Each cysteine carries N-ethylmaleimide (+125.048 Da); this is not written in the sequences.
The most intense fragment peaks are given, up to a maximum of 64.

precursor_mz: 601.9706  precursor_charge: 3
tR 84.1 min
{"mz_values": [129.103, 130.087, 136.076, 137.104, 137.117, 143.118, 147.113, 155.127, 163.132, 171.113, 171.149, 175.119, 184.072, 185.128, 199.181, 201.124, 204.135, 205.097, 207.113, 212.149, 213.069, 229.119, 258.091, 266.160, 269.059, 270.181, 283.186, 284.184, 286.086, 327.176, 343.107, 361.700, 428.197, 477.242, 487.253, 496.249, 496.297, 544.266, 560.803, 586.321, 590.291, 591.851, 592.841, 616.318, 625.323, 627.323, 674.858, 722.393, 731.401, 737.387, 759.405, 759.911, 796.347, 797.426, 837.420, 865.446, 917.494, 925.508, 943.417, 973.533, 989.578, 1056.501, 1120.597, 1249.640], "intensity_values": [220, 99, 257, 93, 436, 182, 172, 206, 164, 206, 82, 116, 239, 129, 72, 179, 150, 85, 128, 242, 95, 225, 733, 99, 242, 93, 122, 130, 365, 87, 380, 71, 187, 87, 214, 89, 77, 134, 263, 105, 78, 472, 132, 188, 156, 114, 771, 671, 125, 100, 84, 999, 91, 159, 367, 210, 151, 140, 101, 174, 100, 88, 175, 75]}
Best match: GCGIVEFK[Label:13C(6)15N(2)]DPENVQK[Label:13C(6)15N(2)] (confidence 99%)
Precursor error: +3.1 ppm; Share of listed intensity explained: 58%; Backbone bonds with an ion: 11 of 14; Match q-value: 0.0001; Protein match: FI21236p1 (rump, Q9VHC7); Residues: 99-113; Organism: Drosophila melanogaster; Neutral mass: 1802.890 Da; Stretches of unproven order: G1-C2, P10-E11, N12-V13
Peak annotations:
759.911	y13++
674.858	y11++
258.091	a2
722.393	y6
137.117	y1-H2O
343.107	b3
837.420	y7
286.086	b2
560.803	y9++
229.119	int. VE
171.113	int. GI
155.127	y1
616.318	y10-H2O++
143.118	int. GI-CO
201.124	int. VE-CO
1120.597	y9
973.533	y8
625.323	y10++
284.184	int. FK[Label:13C(6)15N(2)]
731.401	y12++
283.186	y2
266.160	y2-NH3
270.181	int. GIV
496.297	y4
1249.640	y10
361.700	y6++

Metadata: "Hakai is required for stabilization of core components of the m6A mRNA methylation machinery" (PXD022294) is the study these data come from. Derived from Drosophila melanogaster. Conditions of this sample: strain: S2R+; material: cells; silac mix: Hakai knockdown (heavy) vs lacZ control knockdown (light), forward. The peptides result from digestion with trypsin. Which instrument and fragmentation? Q Exactive Plus and HCD.